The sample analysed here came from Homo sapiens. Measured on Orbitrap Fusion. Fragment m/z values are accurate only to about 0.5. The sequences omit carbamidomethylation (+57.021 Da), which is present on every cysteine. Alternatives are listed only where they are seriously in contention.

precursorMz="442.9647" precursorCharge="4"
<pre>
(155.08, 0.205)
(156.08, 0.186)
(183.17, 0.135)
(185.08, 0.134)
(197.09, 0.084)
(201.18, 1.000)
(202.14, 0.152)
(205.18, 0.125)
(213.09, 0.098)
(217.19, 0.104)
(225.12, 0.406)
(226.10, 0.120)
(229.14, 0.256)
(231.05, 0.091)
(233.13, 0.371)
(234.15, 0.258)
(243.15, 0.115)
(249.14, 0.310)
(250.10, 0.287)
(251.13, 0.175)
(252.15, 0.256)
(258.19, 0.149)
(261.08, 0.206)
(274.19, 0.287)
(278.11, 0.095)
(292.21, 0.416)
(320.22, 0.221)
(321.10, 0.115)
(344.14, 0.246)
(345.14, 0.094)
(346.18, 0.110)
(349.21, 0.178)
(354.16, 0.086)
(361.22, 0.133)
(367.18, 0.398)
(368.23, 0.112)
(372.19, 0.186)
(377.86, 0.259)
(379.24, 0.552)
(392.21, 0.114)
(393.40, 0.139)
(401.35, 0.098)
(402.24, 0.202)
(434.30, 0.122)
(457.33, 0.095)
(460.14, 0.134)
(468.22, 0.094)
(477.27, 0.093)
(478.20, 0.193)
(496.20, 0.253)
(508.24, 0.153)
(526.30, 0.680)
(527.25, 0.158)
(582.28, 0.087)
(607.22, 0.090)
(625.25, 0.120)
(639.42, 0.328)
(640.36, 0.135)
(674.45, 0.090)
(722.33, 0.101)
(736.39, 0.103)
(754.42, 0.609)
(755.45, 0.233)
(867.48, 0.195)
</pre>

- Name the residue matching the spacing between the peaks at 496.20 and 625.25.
  Delta = 129.05; match: glutamate (E) (residue mass 129.04).

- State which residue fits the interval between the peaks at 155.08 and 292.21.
  It works out to 137.13, which fits histidine (H) (residue mass 137.06).

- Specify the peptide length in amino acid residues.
  14 residues in total.

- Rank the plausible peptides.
  K(+8.01)DDEENYLDLFSHK(+8.01), probability 0.99

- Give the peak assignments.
    155.08 y(1)
  252.15 b(2)
  274.19 y(2)-H2O
  292.21 y(2)
  320.22 y(5)²⁺
  349.21 b(3)-H2O
  367.18 b(3)
  368.23 b(3)+i
  379.24 y(3)
  434.30 y(7)²⁺
  468.22 a(4) or y(11)³⁺
  478.20 b(4)-H2O
  496.20 b(4)
  508.24 b(8)²⁺ or y(4)-H2O
  526.30 y(4)
  527.25 y(4)+i
  607.22 b(5)-H2O
  625.25 b(5)
  639.42 y(5)
  640.36 y(5)+i
  722.33 b(6)-NH3
  736.39 y(6)-H2O
  754.42 y(6)
  755.45 y(6)+i
  867.48 y(7)